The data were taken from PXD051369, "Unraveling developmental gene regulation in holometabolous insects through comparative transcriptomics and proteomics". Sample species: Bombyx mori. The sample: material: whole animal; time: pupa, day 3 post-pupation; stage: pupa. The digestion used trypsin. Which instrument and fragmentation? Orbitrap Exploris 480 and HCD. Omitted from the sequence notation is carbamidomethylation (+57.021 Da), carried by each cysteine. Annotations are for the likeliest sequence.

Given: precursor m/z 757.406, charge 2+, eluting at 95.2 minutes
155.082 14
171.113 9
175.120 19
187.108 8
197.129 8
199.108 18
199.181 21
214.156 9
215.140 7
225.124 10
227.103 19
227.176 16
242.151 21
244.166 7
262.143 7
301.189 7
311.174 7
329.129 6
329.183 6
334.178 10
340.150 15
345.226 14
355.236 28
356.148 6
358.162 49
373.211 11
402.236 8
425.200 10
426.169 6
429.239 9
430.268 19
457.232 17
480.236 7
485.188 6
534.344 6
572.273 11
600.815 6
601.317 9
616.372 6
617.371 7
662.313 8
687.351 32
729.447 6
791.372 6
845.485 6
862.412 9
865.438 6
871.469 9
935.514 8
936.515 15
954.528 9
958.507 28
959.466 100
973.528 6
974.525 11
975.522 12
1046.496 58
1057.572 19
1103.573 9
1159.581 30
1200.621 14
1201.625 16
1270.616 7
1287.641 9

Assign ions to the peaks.
| m/z | ion |
|---|---|
| 175.12 | y1 |
| 199.18 | a2 |
| 227.18 | b2 |
| 311.17 | int(QLS-H2O) |
| 329.18 | int(QLS) |
| 345.23 | y3 |
| 355.24 | b3 |
| 480.24 | y9^2 |
| 791.37 | y7 |
| 862.41 | y8 |
| 959.47 | y9 |
| 1046.50 | y10 |
| 1159.58 | y11 |
| 1270.62 | y12-NH3 |
| 1287.64 | y12 |

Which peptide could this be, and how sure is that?
LLQLSPAEMADVAR (0.99)

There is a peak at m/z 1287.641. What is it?
The peak at m/z 1287.641 is the ion y12, which here means the last 12 residues (QLSPAEMADVAR), charge 1+.